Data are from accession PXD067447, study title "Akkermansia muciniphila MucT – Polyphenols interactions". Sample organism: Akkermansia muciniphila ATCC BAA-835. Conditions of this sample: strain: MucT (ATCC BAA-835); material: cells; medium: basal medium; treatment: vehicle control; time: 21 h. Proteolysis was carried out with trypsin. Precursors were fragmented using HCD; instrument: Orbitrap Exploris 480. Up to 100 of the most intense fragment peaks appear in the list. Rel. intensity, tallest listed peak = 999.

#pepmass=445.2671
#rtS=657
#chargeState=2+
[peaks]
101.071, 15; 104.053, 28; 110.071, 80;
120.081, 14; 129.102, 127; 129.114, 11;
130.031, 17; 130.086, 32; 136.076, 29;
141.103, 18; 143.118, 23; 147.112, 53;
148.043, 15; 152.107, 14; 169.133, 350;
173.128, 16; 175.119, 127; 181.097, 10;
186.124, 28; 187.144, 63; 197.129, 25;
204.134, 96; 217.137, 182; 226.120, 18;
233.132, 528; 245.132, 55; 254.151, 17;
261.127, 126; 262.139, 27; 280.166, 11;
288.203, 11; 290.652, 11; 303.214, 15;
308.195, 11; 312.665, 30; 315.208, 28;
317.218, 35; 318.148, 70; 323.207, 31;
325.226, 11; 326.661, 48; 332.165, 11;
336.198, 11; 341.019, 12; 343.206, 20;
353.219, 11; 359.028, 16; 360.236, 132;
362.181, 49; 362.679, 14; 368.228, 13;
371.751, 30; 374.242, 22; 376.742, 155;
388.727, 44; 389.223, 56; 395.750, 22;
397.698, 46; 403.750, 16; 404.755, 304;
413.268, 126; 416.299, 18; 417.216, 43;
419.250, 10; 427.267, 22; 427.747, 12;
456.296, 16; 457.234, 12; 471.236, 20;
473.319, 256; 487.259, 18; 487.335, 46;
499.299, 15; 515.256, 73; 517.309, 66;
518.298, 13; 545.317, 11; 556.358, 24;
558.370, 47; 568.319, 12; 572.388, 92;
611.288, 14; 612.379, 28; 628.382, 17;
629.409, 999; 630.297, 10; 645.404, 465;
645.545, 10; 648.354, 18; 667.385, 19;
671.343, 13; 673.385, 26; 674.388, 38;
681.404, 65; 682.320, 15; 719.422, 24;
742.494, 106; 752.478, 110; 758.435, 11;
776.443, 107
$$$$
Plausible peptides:
1. M(ox)IGVIGKR [confident, 99%]
PTMs: oxidation on M1
Elemental formula: C38H72N12O10S
Calculated monoisotopic mass: 888.5215 Da
Precursor error: -2.1 ppm
Intensity explained: 45%
Bond coverage: 7 of 7
Taxon: Akkermansia muciniphila
Measured neutral mass: 888.520 Da
Residues the ladder does not order: none
Ion assignments: y1 175.12 | y2 303.21 | y3 360.24 | y4 473.32 | y5 572.39 | y6 629.41 | y6++ 315.21 | y7 742.49 | y7++ 371.75 | b2 261.13 | b3 318.15 | b4 417.22 | y3-NH3 343.21 | y4-NH3 456.30 | y6-NH3 612.38 | b2-CH4SO 197.13 | b3-CH4SO 254.15 | b4-CH4SO 353.22 | a2 233.13 | a4 389.22 | p-CH4SO++ 413.27 | int GK 186.12 | immonium M 104.05 | immonium R 129.11